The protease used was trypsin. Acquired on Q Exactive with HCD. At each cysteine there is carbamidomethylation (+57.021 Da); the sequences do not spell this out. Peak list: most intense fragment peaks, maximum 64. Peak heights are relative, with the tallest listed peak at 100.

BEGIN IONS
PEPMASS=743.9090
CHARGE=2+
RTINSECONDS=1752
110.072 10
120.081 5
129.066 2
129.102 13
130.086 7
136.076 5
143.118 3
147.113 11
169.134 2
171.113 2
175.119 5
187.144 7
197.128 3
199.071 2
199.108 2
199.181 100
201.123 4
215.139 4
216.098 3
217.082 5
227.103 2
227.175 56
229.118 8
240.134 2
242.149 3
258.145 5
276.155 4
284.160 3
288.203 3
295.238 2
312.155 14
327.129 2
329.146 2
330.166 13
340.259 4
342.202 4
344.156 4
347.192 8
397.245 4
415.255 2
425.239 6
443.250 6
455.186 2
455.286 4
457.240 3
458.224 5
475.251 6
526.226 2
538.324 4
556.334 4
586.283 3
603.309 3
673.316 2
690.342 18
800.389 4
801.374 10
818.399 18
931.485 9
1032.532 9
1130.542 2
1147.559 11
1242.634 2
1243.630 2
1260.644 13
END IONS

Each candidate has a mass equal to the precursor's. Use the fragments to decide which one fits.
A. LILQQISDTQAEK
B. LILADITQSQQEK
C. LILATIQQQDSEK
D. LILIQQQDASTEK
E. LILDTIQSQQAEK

Final answer: E, LILDTIQSQQAEK. Compare the matched b and y ions: 8 for A, 6 for B, 6 for C, 6 for D and 15 for E.

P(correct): 99%
Interpreted peaks: {"129.10": "y1-18", "130.09": "y1-17", "147.11": "y1", "187.14": "int TI-28", "197.13": "int TI-18", "199.07": "int DT-18", "199.18": "a2", "201.12": "int LD-28", "215.14": "int TI", "216.10": "int QS", "217.08": "int DT", "227.18": "b2", "229.12": "int LD", "242.15": "int IQ", "258.15": "y2-18", "276.16": "y2", "329.15": "int QAE", "330.17": "y3-17", "340.26": "b3", "342.20": "int ILD", "344.16": "int QSQ", "347.19": "y3", "443.25": "int ILDT", "455.29": "b4", "457.24": "y4-18", "458.22": "y4-17", "475.25": "y4", "538.32": "b5-18", "556.33": "b5", "586.28": "y5-17", "603.31": "y5", "673.32": "y6-17", "690.34": "y6", "800.39": "y7-18", "801.37": "y7-17", "818.40": "y7", "931.49": "y8", "1032.53": "y9", "1130.54": "y10-17", "1147.56": "y10", "1242.63": "y11-18", "1243.63": "y11-18 M+1", "1260.64": "y11"}